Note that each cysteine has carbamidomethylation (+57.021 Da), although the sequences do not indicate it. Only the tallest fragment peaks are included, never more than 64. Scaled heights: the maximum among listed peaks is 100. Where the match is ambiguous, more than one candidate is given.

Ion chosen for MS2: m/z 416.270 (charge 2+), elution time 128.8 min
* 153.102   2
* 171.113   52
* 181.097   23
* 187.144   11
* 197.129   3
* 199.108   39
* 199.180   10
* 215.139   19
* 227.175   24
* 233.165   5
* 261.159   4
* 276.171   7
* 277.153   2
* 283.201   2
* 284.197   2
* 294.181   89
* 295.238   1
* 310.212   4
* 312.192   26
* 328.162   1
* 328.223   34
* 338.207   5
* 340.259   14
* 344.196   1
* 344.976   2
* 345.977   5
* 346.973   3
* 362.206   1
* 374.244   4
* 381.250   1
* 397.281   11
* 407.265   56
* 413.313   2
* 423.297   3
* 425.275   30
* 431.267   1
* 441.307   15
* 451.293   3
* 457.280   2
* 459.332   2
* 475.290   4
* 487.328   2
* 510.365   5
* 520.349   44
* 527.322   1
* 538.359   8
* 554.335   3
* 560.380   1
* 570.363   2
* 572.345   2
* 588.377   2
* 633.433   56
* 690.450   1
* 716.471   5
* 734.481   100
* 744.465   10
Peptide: PTIILFK
P(correct): 0.99
PTMs: none
Elemental formula: C42H70N8O9
Monoisotopic mass: 830.5266 Da
Matched intensity: 92%
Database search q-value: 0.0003
From protein: Thioredoxin (trxA1, O67747)
Location: 77-83
Taxon: Aquifex aeolicus
Precursor neutral mass: 830.525 Da
Specificity: one end was not made by the enzyme
Peaks accounted for:
* 153.102   2 "?"
* 171.113   52 "a2"
* 181.097   23 "b2-H2O"
* 187.144   11 "int TI-CO"
* 197.129   3 "int TI-H2O"
* 199.108   39 "b2"
* 199.180   10 "int II-CO"
* 215.139   19 "int TI"
* 227.175   24 "int II"
* 233.165   5 "int LF-CO"
* 261.159   4 "int LF"
* 276.171   7 "y2-H2O"
* 277.153   2 "y2-NH3"
* 283.201   2 "?"
* 284.197   2 "a3"
* 294.181   89 "y2"
* 295.238   1 "?"
* 310.212   4 "int TII-H2O"
* 312.192   26 "b3"
* 328.162   1 "?"
* 328.223   34 "int TII"
* 338.207   5 "?"
* 340.259   14 "int IIL"
* 344.196   1 "?"
* 344.976   2 "?"
* 345.977   5 "?"
* 346.973   3 "?"
* 362.206   1 "?"
* 374.244   4 "int ILF"
* 381.250   1 "?"
* 397.281   11 "a4"
* 407.265   56 "y3"
* 413.313   2 "?"
* 423.297   3 "?"
* 425.275   30 "b4"
* 431.267   1 "?"
* 441.307   15 "int TIIL"
* 451.293   3 "?"
* 457.280   2 "?"
* 459.332   2 "?"
* 475.290   4 "?"
* 487.328   2 "int IILF"
* 510.365   5 "a5"
* 520.349   44 "y4"
* 527.322   1 "?"
* 538.359   8 "b5"
* 554.335   3 "?"
* 560.380   1 "?"
* 570.363   2 "?"
* 572.345   2 "?"
* 588.377   2 "?"
* 633.433   56 "y5"
* 690.450   1 "?"
* 716.471   5 "y6-H2O"
* 734.481   100 "y6"
* 744.465   10 "?"

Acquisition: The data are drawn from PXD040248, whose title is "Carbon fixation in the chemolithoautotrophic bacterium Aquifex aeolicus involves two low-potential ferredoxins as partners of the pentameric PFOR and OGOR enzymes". Material from Aquifex aeolicus was analysed. Sample conditions: strain: VF5; material: cells; medium: SME mineral medium with thiosulfate under H2/CO2; time: late exponential phase; extract: total protein extract (5% SDS), S-Trap digestion. For digestion, trypsin was used. The mass spectrometer used was Q Exactive, with HCD as the fragmentation method.